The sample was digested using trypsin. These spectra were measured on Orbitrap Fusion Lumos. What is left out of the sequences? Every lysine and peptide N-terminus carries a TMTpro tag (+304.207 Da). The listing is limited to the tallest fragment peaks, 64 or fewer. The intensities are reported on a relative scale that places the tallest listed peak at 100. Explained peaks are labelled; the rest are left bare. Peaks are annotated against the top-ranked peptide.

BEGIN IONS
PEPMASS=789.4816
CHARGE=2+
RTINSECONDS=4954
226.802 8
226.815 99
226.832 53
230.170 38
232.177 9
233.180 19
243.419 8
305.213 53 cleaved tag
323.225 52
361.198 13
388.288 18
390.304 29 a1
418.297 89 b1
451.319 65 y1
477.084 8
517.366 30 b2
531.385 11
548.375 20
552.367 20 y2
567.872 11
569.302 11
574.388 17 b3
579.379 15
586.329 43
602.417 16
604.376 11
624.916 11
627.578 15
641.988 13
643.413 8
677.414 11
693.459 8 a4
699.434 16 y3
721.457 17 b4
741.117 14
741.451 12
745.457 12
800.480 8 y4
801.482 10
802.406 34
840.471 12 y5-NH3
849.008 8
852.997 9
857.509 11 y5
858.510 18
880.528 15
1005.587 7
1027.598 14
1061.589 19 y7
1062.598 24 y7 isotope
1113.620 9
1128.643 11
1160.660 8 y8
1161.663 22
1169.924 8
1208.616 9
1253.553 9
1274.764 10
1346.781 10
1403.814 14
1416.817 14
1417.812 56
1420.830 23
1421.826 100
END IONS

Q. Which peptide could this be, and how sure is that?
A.
- LVGFGTFTK - firm, 99%

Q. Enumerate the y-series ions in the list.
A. y1, y2, y3, y4, y5, y7 and y8.

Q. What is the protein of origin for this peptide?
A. Putative DNA-binding protein HU-beta (Bd3382, Q6MI01), residues 44 to 52.